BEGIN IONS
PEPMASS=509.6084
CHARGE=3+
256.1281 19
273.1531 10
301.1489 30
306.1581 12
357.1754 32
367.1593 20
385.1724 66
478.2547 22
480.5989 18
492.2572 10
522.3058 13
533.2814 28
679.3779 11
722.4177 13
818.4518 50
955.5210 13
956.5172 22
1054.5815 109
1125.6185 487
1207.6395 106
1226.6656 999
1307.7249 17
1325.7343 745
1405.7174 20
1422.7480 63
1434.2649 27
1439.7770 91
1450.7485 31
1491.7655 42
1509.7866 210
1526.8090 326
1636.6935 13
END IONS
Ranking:
1) SNVTAVHK[hydroxyisobutyryl]ANIMR [0.90]
PTMs: hydroxyisobutyrylation on K8
Formula: C64H111N21O20S
Calculated monoisotopic mass: 1525.8035 Da
Share of listed intensity explained: 84%
Protein match: Isocitrate dehydrogenase [NAD] subunit alpha, mitochondrial (Idh3a, Q9D6R2)
Species: Mus musculus
Neutral mass: 1525.803 Da
Order not shown by the fragments: K8-A9, N10-I11, M12-R13
Peak identities:
273.1531,a3
301.1489,b3
306.1581,y2
385.1724,b4-NH3
478.2547,y7 2+
480.5989,y12 3+
522.3058,internal AVHK[hydroxyisobutyryl]
533.2814,y4
818.4518,y6
955.5210,y7
1054.5815,y8
1125.6185,y9
1226.6656,y10
1307.7249,y11-H2O
1325.7343,y11
1422.7480,y12-NH3
1439.7770,y12
1526.8090,prec

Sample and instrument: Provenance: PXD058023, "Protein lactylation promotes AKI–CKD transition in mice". The specimen is from Mus musculus. Sample conditions: material: kidney. Proteins were proteolysed with trypsin. Instrument for these spectra: timsTOF Pro. These are deconvoluted peaks, so an ion of higher charge, the precursor included, can appear at its 1+ m/z.